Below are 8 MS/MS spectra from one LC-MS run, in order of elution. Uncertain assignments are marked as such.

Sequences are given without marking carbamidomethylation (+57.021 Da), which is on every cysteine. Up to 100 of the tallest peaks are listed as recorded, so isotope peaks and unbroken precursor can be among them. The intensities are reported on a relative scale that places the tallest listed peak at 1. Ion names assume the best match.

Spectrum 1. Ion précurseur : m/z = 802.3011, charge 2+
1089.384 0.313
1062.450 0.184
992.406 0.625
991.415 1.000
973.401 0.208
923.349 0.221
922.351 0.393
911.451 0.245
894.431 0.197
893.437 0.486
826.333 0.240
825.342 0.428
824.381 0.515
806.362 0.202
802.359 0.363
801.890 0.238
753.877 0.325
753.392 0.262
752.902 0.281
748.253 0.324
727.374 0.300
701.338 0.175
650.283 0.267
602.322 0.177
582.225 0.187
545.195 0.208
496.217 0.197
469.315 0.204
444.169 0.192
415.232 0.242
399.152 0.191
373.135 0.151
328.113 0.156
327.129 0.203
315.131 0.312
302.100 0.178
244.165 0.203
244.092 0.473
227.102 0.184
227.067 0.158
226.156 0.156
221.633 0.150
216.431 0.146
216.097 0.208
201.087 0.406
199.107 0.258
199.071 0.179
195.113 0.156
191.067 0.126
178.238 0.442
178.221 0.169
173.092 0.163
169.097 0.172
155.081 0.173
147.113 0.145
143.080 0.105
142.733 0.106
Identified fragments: y1 = 147.113 | a2 = 173.092 | b2 = 201.087 | y2-H2O = 226.156 | internal-DGA = 244.092 | y2 = 244.165 | internal-EDG = 302.100 | internal-DGAA = 315.131 | b4 = 373.135 | b5 = 444.169 | y9-H3PO4^2+ = 496.217 | y9^2+ = 545.195 | y7-H3PO4 = 727.374 | y7 = 825.342 | y9-H3PO4 = 991.415 | y10-H3PO4 = 1062.450 | y9 = 1089.384
Call: AEDGAAPS[Phospho]PSSET[Phospho]PK
How sure: 75%
Close rivals: AEDGAAPS[Phospho]PSS[Phospho]ETPK (confidence 15%)
Localization is not certain.
Protein: Myristoylated alanine-rich C-kinase substrate (Marcks, P26645); Position in protein: 131-145; Organism: Mus musculus

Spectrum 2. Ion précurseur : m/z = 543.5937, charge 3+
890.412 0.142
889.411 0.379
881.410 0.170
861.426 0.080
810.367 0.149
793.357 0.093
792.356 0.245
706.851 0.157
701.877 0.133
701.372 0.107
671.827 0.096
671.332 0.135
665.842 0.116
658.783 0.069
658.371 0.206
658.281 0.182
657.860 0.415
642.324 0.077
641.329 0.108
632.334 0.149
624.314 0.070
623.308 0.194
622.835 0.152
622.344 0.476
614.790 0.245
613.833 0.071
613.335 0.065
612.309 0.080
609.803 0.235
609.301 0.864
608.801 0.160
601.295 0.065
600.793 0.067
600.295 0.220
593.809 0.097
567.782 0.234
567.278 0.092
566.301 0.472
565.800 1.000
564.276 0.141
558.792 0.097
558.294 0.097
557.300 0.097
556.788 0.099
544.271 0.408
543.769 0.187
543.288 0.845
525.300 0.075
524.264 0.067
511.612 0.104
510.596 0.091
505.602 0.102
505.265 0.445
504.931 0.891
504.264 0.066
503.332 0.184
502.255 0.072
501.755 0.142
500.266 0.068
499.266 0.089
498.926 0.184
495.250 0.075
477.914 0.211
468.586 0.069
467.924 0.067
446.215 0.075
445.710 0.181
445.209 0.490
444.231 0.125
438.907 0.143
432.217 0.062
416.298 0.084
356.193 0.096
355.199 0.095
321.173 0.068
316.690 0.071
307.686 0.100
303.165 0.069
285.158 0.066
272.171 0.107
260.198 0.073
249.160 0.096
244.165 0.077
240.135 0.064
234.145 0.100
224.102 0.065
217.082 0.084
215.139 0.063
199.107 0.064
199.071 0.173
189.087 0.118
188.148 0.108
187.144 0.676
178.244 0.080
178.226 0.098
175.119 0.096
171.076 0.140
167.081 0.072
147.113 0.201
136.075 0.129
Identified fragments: y1 = 147.113 | a2 = 189.087 | b2-H2O = 199.071 | b2 = 217.082 | y5-H2O^2+ = 307.686 | y5^2+ = 316.690 | y3 = 416.298 | y8-H3PO4^2+ = 444.231 | y4 = 503.332 | y10-H3PO4^2+ = 565.800 | y10-H3PO4^2+ iso1 = 566.301 | y10^2+ = 614.790 | y11-H3PO4^2+ = 622.344 | y12-H3PO4^2+ = 657.860 | y11^2+ = 671.332 | y13-H3PO4^2+ = 701.372 | y13-H3PO4^2+ iso1 = 701.877 | y12^2+ = 706.851
Call: ESALSRAS[Phospho]DESLRK
How sure: 95%
Close rivals: nothing close
Molecular formula: C62H110N21O28P; Cleavages seen: 7 of 13; Protein: Sodium-dependent phosphate transporter 2 (Slc20a2, Q80UP8); Position in protein: 249-262; Organism: Mus musculus; Order not fixed by the main ion series: E1-S2, S5-D9, L12-R13

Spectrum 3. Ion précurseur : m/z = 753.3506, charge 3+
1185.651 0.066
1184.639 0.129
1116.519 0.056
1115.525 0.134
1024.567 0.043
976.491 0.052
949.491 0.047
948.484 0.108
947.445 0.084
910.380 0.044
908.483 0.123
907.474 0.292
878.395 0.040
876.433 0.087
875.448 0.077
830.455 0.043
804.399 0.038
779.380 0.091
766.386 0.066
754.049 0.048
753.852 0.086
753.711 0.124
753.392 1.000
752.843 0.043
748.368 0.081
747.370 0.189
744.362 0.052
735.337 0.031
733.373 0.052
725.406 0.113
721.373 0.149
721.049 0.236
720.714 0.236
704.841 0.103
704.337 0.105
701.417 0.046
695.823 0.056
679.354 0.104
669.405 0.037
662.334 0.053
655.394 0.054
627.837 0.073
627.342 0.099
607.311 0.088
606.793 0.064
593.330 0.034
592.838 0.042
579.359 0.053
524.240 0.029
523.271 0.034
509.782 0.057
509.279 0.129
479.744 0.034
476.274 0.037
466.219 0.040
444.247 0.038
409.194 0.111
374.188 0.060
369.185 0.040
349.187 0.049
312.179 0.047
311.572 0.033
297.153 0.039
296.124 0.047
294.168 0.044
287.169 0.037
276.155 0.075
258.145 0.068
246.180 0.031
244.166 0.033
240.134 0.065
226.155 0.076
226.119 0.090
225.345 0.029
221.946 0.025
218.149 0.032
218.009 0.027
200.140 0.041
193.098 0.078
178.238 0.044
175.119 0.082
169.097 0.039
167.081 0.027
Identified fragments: y1 = 175.119 | internal-APA = 240.134 | y2-H2O = 294.168 | y5^2+ = 297.153 | y2 = 312.179 | b3 = 369.185 | y7^2+ = 374.188 | b11-H3PO4^2+ = 523.271 | y12^2+ = 606.793 | b13-H3PO4^2+ = 607.311 | b7-NH3 = 662.334 | b7 = 679.354 | y7 = 747.370 | y7 iso1 = 748.368 | b8 = 766.386 | y9 = 947.445 | b10-H3PO4 = 948.484 | b10-H3PO4 iso1 = 949.491 | y11 = 1115.525 | y11 iso1 = 1116.519
Call: RPDAPAASLS[Phospho]PPAAEPGHSGHR
How sure: 90%
Close rivals: nothing close
Molecular formula: C92H145N32O33P; Cleavages seen: 10 of 21; Protein: Smad nuclear-interacting protein 1 (Snip1, Q8BIZ6); Position in protein: 41-62; Organism: Mus musculus; Order not fixed by the main ion series: R1-D3, A4-A7, L9-S10, P12-A13, A14-E15, P16-G17, H18-G20

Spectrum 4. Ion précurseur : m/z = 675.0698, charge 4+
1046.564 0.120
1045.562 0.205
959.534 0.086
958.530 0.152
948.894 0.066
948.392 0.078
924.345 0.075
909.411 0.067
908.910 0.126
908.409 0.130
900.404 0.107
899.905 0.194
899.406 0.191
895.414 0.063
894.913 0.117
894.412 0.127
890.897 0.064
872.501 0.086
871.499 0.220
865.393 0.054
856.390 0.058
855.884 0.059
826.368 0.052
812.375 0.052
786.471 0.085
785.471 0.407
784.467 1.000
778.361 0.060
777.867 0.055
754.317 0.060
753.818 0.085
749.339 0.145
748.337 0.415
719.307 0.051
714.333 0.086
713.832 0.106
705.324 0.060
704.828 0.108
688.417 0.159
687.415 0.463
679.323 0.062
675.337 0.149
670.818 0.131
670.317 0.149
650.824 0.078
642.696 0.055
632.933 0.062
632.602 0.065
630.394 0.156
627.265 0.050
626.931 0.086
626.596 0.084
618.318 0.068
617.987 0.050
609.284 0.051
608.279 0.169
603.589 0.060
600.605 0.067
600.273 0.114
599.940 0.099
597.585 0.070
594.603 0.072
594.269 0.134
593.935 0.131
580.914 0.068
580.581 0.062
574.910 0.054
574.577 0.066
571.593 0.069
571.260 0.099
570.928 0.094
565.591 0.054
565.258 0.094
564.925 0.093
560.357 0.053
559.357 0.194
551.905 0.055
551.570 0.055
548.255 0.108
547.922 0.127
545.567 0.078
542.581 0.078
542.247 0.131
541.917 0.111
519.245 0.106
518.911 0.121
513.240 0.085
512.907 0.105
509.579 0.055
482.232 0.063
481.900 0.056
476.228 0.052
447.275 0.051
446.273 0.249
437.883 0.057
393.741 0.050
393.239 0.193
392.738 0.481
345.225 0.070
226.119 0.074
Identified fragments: internal-PQ = 226.119 | y3 = 345.225 | y8^2+ = 392.738 | y8^2+ iso1 = 393.239 | y8^2+ iso2 = 393.741 | y4 = 446.273 | y4 iso1 = 447.275 | b4-NH3 = 476.228 | b15^3+ = 551.570 | b15^3+ iso1 = 551.905 | y5 = 559.357 | y5 iso1 = 560.357 | b16^3+ = 580.581 | b16^3+ iso1 = 580.914 | b5 = 608.279 | b5 iso1 = 609.284 | y19^3+ = 617.987 | y19^3+ iso1 = 618.318 | y6 = 630.394 | b13-H3PO4^2+ = 670.317 | b13-H3PO4^2+ iso1 = 670.818 | b6 = 679.323 | y7 = 687.415 | y7 iso1 = 688.417 | b14-H3PO4^2+ = 713.832 | b14-H3PO4^2+ iso1 = 714.333 | b13^2+ = 719.307 | b7-H3PO4 = 748.337 | b7-H3PO4 iso1 = 749.339 | b14-H2O^2+ = 753.818 | b14-H2O^2+ iso1 = 754.317 | b15-H3PO4^2+ = 777.867 | b15-H3PO4^2+ iso1 = 778.361 | y8 = 784.467 | y8 iso1 = 785.471 | y8 iso2 = 786.471 | y9 = 871.499 | y9 iso1 = 872.501 | b18-H3PO4^2+ = 908.409 | b18-H3PO4^2+ iso1 = 908.910 | b18-H3PO4^2+ iso2 = 909.411 | b18-H2O^2+ = 948.392 | b18-H2O^2+ iso1 = 948.894 | y10 = 958.530 | y10 iso1 = 959.534 | y11 = 1045.562 | y11 iso1 = 1046.564
Call: [Gln->pyro-Glu]-QPQRDAS[Phospho]PGRGSHSQSSSPGALTLGR
How sure: 95%
Close rivals: nothing close
Molecular formula: C106H174N39O42P; Cleavages seen: 13 of 25; Protein: Synapsin-1 (Syn1, O88935); Position in protein: 421-446; Organism: Mus musculus; Order not fixed by the main ion series: Q1-D5, P8-H13, S14-Q15, L24-R26

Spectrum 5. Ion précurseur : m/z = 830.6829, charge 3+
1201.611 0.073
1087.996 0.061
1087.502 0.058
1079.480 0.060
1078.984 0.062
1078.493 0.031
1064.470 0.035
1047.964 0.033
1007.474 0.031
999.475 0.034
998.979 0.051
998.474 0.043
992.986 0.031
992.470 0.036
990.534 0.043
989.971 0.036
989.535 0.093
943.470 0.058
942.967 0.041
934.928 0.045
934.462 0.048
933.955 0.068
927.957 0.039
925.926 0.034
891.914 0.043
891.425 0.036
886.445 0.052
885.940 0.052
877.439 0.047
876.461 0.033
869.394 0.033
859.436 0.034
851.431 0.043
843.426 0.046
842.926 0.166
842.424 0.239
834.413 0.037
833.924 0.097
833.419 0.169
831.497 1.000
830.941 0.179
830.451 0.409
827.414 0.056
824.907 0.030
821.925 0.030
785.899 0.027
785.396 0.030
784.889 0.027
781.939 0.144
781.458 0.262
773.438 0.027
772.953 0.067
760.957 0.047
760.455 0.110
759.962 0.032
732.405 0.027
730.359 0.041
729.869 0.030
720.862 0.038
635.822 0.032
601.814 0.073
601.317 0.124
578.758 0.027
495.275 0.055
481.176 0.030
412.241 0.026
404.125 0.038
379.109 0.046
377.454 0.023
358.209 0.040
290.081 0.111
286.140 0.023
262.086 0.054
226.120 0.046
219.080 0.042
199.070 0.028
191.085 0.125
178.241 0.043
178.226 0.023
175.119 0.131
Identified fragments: y1 = 175.119 | a2 = 191.085 | b2 = 219.080 | b3 = 379.109 | internal-CEN = 404.125 | y8^2+ = 495.275 | y10^2+ = 601.317 | y10^2+ iso1 = 601.814 | y11-H3PO4^2+ = 635.822 | y13-H3PO4^2+ = 729.869 | y15-H3PO4^2+ = 842.424 | y15-H3PO4^2+ iso1 = 842.926 | y15-H3PO4^2+ iso2 = 843.426 | y7-NH3 = 859.436 | y7 = 876.461 | y16-H3PO4^2+ = 885.940 | y16-H3PO4^2+ iso1 = 886.445 | y15^2+ = 891.425 | y16-H2O^2+ = 925.926 | y16^2+ = 934.928 | y17-H3PO4^2+ = 942.967 | y17-H3PO4^2+ iso1 = 943.470 | y8 = 989.535 | y8 iso1 = 990.534 | y18-H3PO4^2+ = 1007.474 | y18-NH3^2+ = 1047.964 | y19-H3PO4^2+ = 1087.502 | y19-H3PO4^2+ iso1 = 1087.996 | y10 = 1201.611
Call: SMCENSPQTSS[Phospho]PDLSSEELRR
How sure: 95%
Close rivals: nothing close
Molecular formula: C94H157N30O43PS2; Cleavages seen: 8 of 20; Protein: Ataxin-3 (Atxn3, Q9CVD2); Position in protein: 263-283; Organism: Mus musculus; Order not fixed by the main ion series: S1-M2, E4-N5, P7-S11, P12-D13, S15-R20

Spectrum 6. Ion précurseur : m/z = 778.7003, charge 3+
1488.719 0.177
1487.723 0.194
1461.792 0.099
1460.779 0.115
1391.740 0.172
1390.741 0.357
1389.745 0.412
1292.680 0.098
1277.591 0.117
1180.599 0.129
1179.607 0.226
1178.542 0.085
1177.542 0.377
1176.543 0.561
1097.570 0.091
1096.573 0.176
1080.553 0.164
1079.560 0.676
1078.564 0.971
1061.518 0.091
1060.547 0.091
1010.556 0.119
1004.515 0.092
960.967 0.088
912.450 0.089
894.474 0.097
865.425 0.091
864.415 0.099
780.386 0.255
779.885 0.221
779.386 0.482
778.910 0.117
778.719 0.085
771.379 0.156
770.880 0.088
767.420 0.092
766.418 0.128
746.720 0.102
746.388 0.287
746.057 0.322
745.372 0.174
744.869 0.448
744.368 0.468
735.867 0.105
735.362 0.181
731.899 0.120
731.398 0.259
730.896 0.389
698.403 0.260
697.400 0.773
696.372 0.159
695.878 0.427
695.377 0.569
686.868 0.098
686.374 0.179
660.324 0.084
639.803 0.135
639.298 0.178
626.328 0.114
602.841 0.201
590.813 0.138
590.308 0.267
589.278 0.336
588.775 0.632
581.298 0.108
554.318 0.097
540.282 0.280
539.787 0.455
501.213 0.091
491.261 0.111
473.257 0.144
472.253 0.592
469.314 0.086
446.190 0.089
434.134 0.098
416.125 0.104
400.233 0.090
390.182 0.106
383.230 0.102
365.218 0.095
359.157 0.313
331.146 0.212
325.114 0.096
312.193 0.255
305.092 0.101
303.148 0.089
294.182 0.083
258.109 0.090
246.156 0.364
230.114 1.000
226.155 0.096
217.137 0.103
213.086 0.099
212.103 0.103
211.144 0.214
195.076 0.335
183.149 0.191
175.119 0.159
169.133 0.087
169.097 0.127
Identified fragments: internal-AP = 169.097 | y1 = 175.119 | internal-PL-CO = 183.149 | internal-PL = 211.144 | b2-H2O = 212.103 | b2-NH3 = 213.086 | internal-PK = 226.155 | b2 = 230.114 | y2 = 246.156 | internal-QE = 258.109 | internal-PLT-H2O = 294.182 | internal-SCG = 305.092 | internal-PLT = 312.193 | internal-CGI = 331.146 | b3 = 359.157 | internal-APLT = 383.230 | internal-ESCG = 434.134 | b4 = 446.190 | y4 = 472.253 | y4 iso1 = 473.257 | y9-H3PO4^2+ = 491.261 | y10-H3PO4^2+ = 539.787 | y10^2+ = 588.775 | y10^2+ iso1 = 589.278 | y11-H3PO4^2+ = 590.308 | y11-H3PO4^2+ iso1 = 590.813 | y11^2+ = 639.298 | y11^2+ iso1 = 639.803 | y13-H3PO4^2+ = 695.377 | y13-H3PO4^2+ iso1 = 695.878 | y6 = 697.400 | y6 iso1 = 698.403 | y14-H3PO4^2+ = 730.896 | y14-H3PO4^2+ iso1 = 731.398 | y14-H3PO4^2+ iso2 = 731.899 | y13-H2O^2+ = 735.362 | y13-H2O^2+ iso1 = 735.867 | y13^2+ = 744.368 | y13^2+ iso1 = 744.869 | y13^2+ iso2 = 745.372 | y7-H3PO4 = 766.418 | y7-H3PO4 iso1 = 767.420 | y14-H2O^2+ = 770.880 | y14-NH3^2+ = 771.379 | y8-H3PO4 = 894.474 | y10-H3PO4 = 1078.564 | y10-H3PO4 iso1 = 1079.560 | y10 = 1176.543 | y10 iso1 = 1177.542 | y10 iso2 = 1178.542 | y11-H3PO4 = 1179.607 | y11 = 1277.591 | y13-H3PO4 = 1389.745 | y13-H3PO4 iso1 = 1390.741 | y13-H3PO4 iso2 = 1391.740 | y14-H3PO4 = 1460.779 | y14-H3PO4 iso1 = 1461.792 | y13 = 1487.723 | y13 iso1 = 1488.719
Call: TQESCGIAPLTPSQS[Phospho]PKPEAR
How sure: 98%
Close rivals: nothing close
Molecular formula: C94H157N28O37PS; Cleavages seen: 10 of 20; Protein: Heat shock 70 kDa protein 12B (Hspa12b, Q9CZJ2); Position in protein: 32-52; Organism: Mus musculus; Order not fixed by the main ion series: T1-Q2, C5-A8, P9-L10, P12-S15, P16-K17, P18-E19

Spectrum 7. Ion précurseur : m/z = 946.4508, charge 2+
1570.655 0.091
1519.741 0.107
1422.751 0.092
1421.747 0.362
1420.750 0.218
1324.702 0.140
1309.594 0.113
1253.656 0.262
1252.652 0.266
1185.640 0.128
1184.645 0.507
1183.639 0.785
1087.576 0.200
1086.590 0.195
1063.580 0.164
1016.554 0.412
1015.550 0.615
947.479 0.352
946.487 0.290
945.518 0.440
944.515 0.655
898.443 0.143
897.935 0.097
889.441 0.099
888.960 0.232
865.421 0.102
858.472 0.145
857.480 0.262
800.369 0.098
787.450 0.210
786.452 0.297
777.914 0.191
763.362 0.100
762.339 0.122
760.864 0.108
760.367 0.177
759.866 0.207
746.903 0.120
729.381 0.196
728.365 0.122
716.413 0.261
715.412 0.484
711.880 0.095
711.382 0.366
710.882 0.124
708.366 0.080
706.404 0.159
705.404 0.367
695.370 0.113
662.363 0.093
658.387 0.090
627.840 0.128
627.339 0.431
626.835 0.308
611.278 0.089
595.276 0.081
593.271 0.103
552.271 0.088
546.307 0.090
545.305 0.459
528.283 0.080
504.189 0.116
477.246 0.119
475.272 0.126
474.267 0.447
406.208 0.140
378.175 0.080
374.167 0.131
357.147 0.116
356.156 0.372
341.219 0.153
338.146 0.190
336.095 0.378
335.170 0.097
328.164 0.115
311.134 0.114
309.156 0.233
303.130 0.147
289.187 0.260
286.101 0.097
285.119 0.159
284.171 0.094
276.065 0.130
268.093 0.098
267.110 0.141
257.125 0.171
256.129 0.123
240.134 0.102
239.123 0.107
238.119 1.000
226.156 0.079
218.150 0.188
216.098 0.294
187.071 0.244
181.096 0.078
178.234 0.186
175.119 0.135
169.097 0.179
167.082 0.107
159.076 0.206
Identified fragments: internal-SA = 159.076 | internal-AP = 169.097 | b2 = 216.098 | y2 = 218.150 | internal-SAP-H2O = 238.119 | internal-SAP-H2O iso1 = 239.123 | internal-APA = 240.134 | internal-SAP = 256.129 | internal-AGQ = 257.125 | b3-H2O = 285.119 | b3-NH3 = 286.101 | y3 = 289.187 | b3 = 303.130 | internal-AGQA = 328.164 | internal-PAS[Phospho] = 336.095 | b4-H2O = 356.156 | b4 = 374.167 | y5 = 474.267 | y5 iso1 = 475.272 | internal-PAS[Phospho]PA = 504.189 | y6-NH3 = 528.283 | y6 = 545.305 | y6 iso1 = 546.307 | b7-H3PO4 = 611.278 | y15-H3PO4^2+ = 626.835 | y15-H3PO4^2+ iso1 = 627.339 | y15-H3PO4^2+ iso2 = 627.840 | y7 = 658.387 | y17-H3PO4^2+ = 710.882 | y8 = 715.412 | y8 iso1 = 716.413 | y17^2+ = 759.866 | y17^2+ iso1 = 760.367 | y17^2+ iso2 = 760.864 | y9 = 786.452 | y9 iso1 = 787.450 | y10 = 857.480 | y11 = 944.515 | y11 iso1 = 945.518 | y12 = 1015.550 | y12 iso1 = 1016.554 | y13 = 1086.590 | y14 = 1183.639 | y14 iso1 = 1184.645 | y14 iso2 = 1185.640 | y17-H3PO4 = 1420.750 | y17-H3PO4 iso1 = 1421.747 | y17-H3PO4 iso2 = 1422.751
Call: QSSAPAS[Phospho]PAASAAGLAGQAAK
How sure: 99%
Close rivals: nothing close
Molecular formula: C75H127N24O31P; Cleavages seen: 15 of 20; Protein: Calcium/calmodulin-dependent protein kinase II gamma (Camk2g, A0A286YCW8); Position in protein: 87-107; Organism: Mus musculus; Order not fixed by the main ion series: Q1-S2, P5-S7, G17-Q18, A20-K21

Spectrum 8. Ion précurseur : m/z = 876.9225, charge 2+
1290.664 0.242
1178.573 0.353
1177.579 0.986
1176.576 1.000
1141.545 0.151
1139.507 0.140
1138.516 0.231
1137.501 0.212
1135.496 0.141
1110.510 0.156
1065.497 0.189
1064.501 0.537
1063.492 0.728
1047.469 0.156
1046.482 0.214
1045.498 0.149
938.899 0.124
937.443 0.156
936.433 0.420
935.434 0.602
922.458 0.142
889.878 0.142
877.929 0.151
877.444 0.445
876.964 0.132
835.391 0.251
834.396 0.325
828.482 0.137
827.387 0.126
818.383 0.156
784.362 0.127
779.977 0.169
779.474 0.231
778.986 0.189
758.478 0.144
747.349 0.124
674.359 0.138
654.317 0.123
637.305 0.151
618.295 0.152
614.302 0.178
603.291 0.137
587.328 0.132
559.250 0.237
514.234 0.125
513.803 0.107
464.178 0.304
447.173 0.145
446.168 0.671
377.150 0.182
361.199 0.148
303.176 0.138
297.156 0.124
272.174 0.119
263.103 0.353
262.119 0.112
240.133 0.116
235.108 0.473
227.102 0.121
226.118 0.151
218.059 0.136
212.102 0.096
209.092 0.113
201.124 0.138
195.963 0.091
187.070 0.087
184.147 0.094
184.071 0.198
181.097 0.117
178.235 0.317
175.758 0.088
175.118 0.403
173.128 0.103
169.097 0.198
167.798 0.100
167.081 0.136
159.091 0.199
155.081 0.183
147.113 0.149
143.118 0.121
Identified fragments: internal-SI-CO = 173.128 | y1 = 175.118 | internal-SI = 201.124 | a2 = 235.108 | internal-FN = 262.119 | b2 = 263.103 | y2 = 303.176 | b3 = 377.150 | b4-H2O = 446.168 | b4-H2O iso1 = 447.173 | b4 = 464.178 | b5-H2O = 559.250 | y5 = 587.328 | y6 = 674.359 | y7 = 834.396 | y8 = 935.434 | y8 iso1 = 936.433 | y8 iso2 = 937.443 | y9-H2O = 1045.498 | y9-NH3 = 1046.482 | y9 = 1063.492 | y9 iso1 = 1064.501 | y9 iso2 = 1065.497 | y10 = 1176.576 | y10 iso1 = 1177.579 | y10 iso2 = 1178.573
Call: DFNSIIQTCSGNIQR
How sure: 99%
Close rivals: nothing close
Molecular formula: C72H117N23O26S; Cleavages seen: 11 of 14; Protein: Syntaxin-12 (Stx12, Q9ER00); Position in protein: 21-35; Organism: Mus musculus; Order not fixed by the main ion series: D1-F2, G11-I13

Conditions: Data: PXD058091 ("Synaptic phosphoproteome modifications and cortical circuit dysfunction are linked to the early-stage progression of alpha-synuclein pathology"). The analysed material came from Mus musculus. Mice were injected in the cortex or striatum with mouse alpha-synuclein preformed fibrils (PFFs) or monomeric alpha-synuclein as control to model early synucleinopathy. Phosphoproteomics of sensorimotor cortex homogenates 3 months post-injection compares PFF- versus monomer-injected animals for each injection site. Sample details: strain: C57; material: sensorimotor cortex homogenate; treatment: alpha-synuclein preformed fibrils; time: 3 months post-injection; extract: phosphopeptide enrichment (PolyMAC). The digestion used trypsin. Acquisition: HCD on Orbitrap Fusion Lumos.